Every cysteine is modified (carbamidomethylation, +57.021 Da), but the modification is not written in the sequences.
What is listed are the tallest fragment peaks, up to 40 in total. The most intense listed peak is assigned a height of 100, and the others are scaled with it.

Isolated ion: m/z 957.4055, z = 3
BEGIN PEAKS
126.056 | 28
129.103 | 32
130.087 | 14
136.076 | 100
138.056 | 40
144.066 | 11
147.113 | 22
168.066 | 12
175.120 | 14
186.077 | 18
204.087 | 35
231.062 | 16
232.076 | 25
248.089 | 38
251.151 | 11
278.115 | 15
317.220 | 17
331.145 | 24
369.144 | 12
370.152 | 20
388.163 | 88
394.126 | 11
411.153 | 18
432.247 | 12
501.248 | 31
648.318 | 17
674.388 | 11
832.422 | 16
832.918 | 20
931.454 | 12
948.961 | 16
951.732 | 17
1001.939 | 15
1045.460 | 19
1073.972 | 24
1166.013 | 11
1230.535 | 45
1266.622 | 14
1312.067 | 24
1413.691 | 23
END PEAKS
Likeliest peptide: CAVYCATHVIQHPGCTFSGPSEYND
Estimated probability: 0.90
Calculated mass: 2869.1894 Da
Error: +1.8 ppm
Intensity explained: 43%
Backbone bonds with an ion: 8 of 24
From protein: Adenosine kinase (692855, Q2F635)
Observed mass: 2869.195 Da
Labelled peaks: 248.089 -> y2+; 411.153 -> y3+; 232.076 -> b2+; 331.145 -> b3+; 1001.939 -> b17++; 1045.460 -> b18++; 1073.972 -> b19++; 1166.013 -> b21++; 1230.535 -> b22++; 1312.067 -> b23++; 231.062 -> y2-NH3+; 394.126 -> y3-NH3+; 951.732 -> precursor-NH3+++; 278.115 -> internal YN; 136.076 -> immonium Y

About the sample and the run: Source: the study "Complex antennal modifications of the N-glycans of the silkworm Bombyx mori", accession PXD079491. The sample originates from Bombyx mori. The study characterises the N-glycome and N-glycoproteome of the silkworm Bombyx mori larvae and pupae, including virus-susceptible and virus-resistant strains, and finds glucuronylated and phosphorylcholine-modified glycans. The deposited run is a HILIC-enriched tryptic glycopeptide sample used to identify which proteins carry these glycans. Recorded for this sample: extract: HILIC glycopeptide enrichment, trypsin in-solution digest. Cleavage enzyme: trypsin. The instrument in this experiment was Q Exactive HF; ions were fragmented by HCD.